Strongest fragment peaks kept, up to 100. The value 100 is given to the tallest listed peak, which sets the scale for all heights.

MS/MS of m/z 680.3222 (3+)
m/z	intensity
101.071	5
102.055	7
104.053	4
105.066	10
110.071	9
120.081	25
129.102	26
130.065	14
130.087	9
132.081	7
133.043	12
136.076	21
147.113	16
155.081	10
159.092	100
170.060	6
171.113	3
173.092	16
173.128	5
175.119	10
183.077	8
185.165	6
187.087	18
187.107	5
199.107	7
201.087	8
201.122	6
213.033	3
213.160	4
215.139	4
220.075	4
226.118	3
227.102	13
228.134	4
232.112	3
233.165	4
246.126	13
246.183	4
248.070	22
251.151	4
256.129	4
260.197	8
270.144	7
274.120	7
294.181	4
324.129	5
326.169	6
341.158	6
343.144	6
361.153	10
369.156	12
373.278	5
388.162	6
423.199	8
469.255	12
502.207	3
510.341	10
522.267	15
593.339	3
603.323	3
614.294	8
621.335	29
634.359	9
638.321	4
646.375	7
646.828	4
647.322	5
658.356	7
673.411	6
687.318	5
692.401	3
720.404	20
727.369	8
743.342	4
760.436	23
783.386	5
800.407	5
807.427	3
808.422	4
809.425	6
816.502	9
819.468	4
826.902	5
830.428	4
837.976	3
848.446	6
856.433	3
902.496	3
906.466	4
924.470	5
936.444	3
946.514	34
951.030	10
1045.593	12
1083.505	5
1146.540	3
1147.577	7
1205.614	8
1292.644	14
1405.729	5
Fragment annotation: y1 = 147.113 | y2 = 260.197 | y3 = 373.278 | y4 = 510.341 | y6 = 760.436 | y7 = 946.514 | y8 = 1045.593 | y9 = 1205.614 | y10 = 1292.644 | y10++ = 646.828 | y11 = 1405.729 | y12++ = 783.386 | y13++ = 826.902 | b2 = 201.087 | y1-H2O = 129.102 | y1-NH3 = 130.087 | b2-H2O = 183.077 | b3-H2O = 369.156 | a1 = 102.055 | a2 = 173.092 | SC(+57.02)L-H2O internal = 343.144 | SC(+57.02)L internal = 361.153 | SYH internal = 388.162 | imm H = 110.071 | imm C(cam) = 133.043 | imm Y = 136.076 | imm W = 159.092
Candidate sequences:
#1 EAWSC(+57.02)LSC(+57.02)VWSYHLLK | 0.99
PTMs: carbamidomethylation on C5 and carbamidomethylation on C8
Molecular formula: C93H135N23O25S2
Calculated mass: 2037.9441 Da
Matched intensity: 44%
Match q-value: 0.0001
Protein match: Proprotein convertase subtilisin/kexin type 5 (Pcsk5, Q04592)
Location: 1657-1672
Protein's organism: Mus musculus
Neutral mass: 2037.945 Da
Order not fixed by the main ion series: E1-A2, S11-Y12

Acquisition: This sample is of Mus musculus origin. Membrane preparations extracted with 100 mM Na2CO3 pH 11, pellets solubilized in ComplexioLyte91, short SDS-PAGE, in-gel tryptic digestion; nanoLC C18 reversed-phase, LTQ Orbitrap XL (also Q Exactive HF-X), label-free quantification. Recorded for this sample: genotype: wild type; material: intestine; extract: integral membrane fraction (carbonate-extracted); time: adult. Proteins were digested with trypsin.